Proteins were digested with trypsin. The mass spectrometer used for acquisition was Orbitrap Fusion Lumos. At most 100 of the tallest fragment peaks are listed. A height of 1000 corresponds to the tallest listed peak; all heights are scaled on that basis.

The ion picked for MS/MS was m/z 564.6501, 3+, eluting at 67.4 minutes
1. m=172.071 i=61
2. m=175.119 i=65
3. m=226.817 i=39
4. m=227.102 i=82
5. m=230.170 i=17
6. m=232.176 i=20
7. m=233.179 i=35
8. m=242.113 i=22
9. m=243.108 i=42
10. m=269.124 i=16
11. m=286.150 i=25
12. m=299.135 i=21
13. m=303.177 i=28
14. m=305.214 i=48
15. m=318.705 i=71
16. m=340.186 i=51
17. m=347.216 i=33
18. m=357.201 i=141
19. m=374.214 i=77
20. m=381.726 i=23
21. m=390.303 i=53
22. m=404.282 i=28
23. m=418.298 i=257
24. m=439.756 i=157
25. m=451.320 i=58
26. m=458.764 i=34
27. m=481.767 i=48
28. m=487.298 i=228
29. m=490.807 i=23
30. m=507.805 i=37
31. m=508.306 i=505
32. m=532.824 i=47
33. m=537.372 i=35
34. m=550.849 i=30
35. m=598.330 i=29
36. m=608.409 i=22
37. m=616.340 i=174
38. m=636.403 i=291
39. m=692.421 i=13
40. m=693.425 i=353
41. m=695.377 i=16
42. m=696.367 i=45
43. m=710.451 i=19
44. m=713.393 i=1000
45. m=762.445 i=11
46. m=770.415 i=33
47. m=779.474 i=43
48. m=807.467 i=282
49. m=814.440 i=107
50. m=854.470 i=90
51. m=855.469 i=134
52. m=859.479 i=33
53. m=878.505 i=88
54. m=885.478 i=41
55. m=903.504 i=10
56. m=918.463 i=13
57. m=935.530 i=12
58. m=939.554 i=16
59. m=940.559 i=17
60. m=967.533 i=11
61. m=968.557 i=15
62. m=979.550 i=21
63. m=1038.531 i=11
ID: (+304.21)-LFAGNATPELAQR
Certainty: 0.99
Molecular formula: C69[13C]7H123N19[15N]2O22
Calculated mass: 1690.9327 Da
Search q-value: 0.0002
Order not fixed by the main ion series: F2-A3
Matched peaks:
y6: 713.393
b4: 693.425
b3: 636.403
b5: 807.467
b1: 418.298
y4: 487.298
y5: 616.340
y6²⁺: 357.201
y7: 814.440
b6: 878.505
int(PE): 227.102
y3: 374.214
y1: 175.119
int(GN): 172.071
a1: 390.303
int(PEL): 340.186
cleaved tag: 305.214
y6-NH3: 696.367
a5: 779.474
int(AGN): 243.108
y8: 885.478
a2: 537.372
y5-H2O: 598.330
y2: 303.177
y2-NH3: 286.150
a3: 608.409
b7: 979.550
y6-H2O: 695.377
y10-H2O: 1038.531